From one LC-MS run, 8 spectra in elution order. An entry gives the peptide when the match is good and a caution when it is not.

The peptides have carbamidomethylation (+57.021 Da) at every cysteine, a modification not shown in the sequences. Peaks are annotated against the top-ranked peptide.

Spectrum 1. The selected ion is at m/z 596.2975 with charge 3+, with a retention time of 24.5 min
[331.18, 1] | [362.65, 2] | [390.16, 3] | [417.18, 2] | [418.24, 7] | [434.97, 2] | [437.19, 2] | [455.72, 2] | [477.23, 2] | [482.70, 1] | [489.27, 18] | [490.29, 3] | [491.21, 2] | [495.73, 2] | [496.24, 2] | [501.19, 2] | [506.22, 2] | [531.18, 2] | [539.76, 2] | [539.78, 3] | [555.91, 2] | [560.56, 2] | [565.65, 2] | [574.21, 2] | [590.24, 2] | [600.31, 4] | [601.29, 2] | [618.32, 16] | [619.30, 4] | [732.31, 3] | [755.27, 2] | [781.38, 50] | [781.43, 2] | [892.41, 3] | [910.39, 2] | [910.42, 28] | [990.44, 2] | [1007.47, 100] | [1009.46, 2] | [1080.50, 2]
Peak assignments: nothing assigned
Sequence: no reliable match
Observed mass: 1785.871 Da

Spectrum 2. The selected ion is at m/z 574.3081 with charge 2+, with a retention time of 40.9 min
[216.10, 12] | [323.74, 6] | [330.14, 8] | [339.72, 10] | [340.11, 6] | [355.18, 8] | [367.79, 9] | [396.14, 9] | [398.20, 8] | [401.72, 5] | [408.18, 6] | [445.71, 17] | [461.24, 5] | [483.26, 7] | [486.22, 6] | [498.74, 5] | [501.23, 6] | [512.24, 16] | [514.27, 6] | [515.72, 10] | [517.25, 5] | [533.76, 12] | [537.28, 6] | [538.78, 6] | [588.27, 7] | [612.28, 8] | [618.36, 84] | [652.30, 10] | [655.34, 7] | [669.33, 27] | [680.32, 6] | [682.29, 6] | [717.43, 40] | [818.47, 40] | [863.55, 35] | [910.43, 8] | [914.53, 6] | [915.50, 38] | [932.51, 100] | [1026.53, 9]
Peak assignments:
  618.36 y5
  717.43 y6
  818.47 y7
  932.51 y8
  216.10 b2
  330.14 b3
  512.24 b5-H2O
Sequence: SQNTVWSVVK (0.90)
Formula: C51H82N14O16; Precursor error: -1.5 ppm; Matched intensity: 48%; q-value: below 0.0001; Observed mass: 1146.602 Da

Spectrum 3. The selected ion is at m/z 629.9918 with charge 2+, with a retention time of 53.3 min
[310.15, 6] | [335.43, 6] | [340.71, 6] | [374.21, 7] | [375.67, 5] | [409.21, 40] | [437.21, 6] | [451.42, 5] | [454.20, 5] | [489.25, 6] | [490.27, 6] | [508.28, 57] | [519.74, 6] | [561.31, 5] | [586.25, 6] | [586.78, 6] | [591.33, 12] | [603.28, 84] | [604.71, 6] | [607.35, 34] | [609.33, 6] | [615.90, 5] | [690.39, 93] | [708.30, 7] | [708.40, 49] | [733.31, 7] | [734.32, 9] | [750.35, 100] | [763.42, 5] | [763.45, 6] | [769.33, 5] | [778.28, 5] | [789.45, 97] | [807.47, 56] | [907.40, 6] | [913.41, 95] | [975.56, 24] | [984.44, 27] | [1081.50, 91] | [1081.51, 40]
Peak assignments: nothing assigned
Sequence: not identified
Observed mass: 1257.969 Da

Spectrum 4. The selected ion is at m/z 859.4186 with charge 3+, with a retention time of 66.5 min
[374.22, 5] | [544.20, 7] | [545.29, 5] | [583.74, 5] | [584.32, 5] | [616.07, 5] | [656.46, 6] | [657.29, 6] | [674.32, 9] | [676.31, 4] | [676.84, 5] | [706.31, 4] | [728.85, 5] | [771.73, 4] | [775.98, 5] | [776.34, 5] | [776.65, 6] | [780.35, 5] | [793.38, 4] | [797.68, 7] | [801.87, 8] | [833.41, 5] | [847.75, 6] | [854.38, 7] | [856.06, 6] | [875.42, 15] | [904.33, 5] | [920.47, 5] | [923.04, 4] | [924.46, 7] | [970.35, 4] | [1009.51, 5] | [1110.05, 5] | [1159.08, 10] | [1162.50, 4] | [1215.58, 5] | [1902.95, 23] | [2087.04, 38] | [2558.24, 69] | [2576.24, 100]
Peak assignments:
  875.42 y8
  1902.95 y18
  2087.04 y20
  1159.08 y22++
  674.32 b6
  801.87 b15++
  1215.58 b23++
  544.20 b5-NH3
  657.29 b6-NH3
  793.38 b15-NH3++
  2576.24 p
Sequence: QMTEALGPSTIRDMAVAGPEM[Oxidation]QVK (0.90)
Formula: C107H182N30O37S3; Precursor error: -4.1 ppm; Matched intensity: 51%; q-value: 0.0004; Source protein: Major vault protein (MVP, Q3SYU9); Observed mass: 2575.234 Da

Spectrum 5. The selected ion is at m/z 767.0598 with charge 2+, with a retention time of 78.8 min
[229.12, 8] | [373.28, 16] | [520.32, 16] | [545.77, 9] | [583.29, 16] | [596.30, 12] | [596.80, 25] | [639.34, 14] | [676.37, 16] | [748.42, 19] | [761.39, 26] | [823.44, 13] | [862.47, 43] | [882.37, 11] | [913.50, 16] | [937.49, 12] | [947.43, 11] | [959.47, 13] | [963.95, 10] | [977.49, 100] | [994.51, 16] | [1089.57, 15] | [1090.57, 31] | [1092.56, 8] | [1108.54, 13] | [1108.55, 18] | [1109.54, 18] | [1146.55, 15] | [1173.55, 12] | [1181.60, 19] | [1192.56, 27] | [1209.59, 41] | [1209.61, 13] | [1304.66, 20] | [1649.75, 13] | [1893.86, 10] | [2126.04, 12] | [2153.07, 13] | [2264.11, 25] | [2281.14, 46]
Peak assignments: nothing assigned
Sequence: unknown
Observed mass: 1532.105 Da

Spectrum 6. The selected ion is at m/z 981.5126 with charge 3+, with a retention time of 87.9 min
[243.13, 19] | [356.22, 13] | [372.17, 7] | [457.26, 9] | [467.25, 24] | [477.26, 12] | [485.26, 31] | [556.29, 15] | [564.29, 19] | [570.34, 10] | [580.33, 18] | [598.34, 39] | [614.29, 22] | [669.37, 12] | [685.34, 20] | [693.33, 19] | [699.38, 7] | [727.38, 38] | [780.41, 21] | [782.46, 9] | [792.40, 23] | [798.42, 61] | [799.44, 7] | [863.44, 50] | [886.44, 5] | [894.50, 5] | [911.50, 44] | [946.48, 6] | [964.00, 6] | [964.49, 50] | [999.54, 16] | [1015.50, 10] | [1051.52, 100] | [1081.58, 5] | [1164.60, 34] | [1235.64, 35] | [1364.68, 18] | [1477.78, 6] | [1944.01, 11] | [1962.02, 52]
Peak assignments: nothing assigned
Sequence: no confident match
Observed mass: 2941.516 Da
Part of the spectrum fits: ELLELEALSTAVESTGTAK (2+), giving b2 243.13, b3 356.22, y5 477.26, b4 485.26, b7 798.42, y9 863.44, y10 964.49, y12 1164.60, y14 1364.68, y15 1477.78

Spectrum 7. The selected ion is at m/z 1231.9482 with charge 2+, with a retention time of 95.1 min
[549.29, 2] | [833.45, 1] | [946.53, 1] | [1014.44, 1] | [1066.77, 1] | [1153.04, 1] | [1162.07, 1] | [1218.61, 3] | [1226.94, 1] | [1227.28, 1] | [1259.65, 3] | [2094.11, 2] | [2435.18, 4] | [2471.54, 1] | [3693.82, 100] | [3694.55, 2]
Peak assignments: nothing assigned
Sequence: none found
Observed mass: 2461.882 Da

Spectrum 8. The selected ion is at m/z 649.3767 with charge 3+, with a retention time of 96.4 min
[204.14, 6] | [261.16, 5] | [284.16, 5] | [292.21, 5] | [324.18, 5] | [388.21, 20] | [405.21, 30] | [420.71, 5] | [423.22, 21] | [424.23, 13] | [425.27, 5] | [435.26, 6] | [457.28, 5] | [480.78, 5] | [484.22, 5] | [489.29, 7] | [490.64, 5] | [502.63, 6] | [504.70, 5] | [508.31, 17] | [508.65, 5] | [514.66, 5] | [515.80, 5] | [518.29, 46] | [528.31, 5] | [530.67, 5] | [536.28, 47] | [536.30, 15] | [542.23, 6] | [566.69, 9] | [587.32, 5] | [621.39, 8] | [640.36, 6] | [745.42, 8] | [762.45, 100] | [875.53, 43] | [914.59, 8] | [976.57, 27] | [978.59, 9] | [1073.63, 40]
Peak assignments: nothing assigned
Sequence: not identified
Observed mass: 1945.108 Da

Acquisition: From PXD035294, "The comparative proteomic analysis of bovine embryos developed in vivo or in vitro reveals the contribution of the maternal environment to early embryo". The biological source of the sample is Bos taurus. The study compares the proteome of bovine embryos developed in vivo (recovered from superovulated, inseminated donors) with embryos produced in vitro, to assess the maternal contribution to early development. Pools of 4 grade-1 embryos at five stages (4-6 cell, 8-12 cell, morula, compact morula, blastocyst) were analysed by label-free quantitative nanoLC-MS/MS, with 3-4 pools per origin and stage. The peptides result from digestion with trypsin. The mass spectrometer was timsTOF.